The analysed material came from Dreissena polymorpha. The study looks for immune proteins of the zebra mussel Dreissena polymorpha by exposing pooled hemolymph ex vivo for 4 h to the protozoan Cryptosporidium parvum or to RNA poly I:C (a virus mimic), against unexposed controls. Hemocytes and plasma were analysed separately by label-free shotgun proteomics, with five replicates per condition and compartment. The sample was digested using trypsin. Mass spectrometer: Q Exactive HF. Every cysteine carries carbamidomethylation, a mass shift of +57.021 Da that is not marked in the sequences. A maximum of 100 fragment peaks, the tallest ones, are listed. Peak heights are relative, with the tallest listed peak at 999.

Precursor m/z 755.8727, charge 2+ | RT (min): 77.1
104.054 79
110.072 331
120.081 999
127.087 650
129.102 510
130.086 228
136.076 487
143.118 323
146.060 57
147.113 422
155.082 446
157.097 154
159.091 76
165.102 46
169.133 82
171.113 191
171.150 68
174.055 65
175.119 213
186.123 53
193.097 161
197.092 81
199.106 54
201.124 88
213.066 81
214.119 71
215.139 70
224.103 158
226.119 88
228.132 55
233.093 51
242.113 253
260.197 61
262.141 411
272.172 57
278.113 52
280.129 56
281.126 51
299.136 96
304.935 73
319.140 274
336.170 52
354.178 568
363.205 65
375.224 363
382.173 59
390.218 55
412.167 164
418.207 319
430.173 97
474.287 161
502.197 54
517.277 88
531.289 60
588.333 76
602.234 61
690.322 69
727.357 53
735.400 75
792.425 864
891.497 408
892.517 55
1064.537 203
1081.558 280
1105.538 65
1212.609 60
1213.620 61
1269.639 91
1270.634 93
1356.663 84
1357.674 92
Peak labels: 147.11 [y1 +K], 262.14 [y2 +D], 375.22 [y3 +I], 474.29 [y4 +V], 588.33 [y5 +N], 735.40 [y6 +F], 792.43 [y7 +G], 891.50 [y8 +V], 1081.56 [y9 +W(kyn)], 1212.61 [y10 +M], 1269.64 [y11 +G], 1356.66 [y12 +S], 727.36 [y13^2 +P], 155.08 [b2 +GP], 242.11 [b3 +S], 299.14 [b4 +G], 430.17 [b5 +M], 129.10 [y1-H2O], 130.09 [y1-NH3], 1064.54 [y9-NH3], 224.10 [b3-H2O], 281.13 [b4-H2O], 412.17 [b5-H2O], 602.23 [b6-H2O], 127.09 [a2], 214.12 [a3], 157.10 [int VG], 319.14 [int GFN], 418.21 [int VGFN], 104.05 [imm(M)], 120.08 [imm(F)], 159.09 [imm(W)], 1213.62 [y10 isotope], 1270.63 [y11 isotope], 1357.67 [y12 isotope]
Matches:
1) GPSGMW(kyn)VGFNVIDK	fairly confident, 90%
Modifications: oxidation to kynurenine on W6
Chemical formula: C68H103N17O20S
Monoisotopic mass: 1509.7286 Da
Neutral mass: 1509.731 Da
Residues whose order the peaks leave open: none